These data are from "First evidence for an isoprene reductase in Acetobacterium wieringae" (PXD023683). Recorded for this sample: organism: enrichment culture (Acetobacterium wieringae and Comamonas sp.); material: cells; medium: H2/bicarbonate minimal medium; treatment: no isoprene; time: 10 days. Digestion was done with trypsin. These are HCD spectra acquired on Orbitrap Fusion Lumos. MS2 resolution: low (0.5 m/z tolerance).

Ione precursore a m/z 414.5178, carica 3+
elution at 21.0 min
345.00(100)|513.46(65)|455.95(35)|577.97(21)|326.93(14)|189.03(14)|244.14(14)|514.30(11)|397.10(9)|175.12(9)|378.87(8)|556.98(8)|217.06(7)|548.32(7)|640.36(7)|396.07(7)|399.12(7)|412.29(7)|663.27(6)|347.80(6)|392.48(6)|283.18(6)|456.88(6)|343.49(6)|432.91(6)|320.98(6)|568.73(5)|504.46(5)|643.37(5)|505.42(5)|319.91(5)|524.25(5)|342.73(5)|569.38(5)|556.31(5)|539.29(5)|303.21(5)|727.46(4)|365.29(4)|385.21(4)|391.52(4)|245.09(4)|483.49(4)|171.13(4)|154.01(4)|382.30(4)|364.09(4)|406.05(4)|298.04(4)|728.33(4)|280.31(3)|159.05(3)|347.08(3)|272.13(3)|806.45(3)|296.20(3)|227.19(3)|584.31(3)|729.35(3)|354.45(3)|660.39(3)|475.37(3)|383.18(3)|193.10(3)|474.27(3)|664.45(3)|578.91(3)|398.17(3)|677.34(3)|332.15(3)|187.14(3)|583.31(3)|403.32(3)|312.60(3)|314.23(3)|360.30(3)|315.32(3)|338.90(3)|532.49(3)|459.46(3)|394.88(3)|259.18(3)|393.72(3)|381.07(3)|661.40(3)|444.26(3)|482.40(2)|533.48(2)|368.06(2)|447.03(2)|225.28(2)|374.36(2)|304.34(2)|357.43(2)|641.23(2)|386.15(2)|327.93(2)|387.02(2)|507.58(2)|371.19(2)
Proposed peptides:
  SEDSEEYARR (99%)
Formula: C49H76N16O22
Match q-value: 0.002
Residues the ladder does not order: S4-R9
Annotated peaks: y1+ = 175.12, a2+ = 189.03, b2+ = 217.06, b3+ = 332.15, y7++ = 455.95, y8++ = 513.46, y9++ = 577.97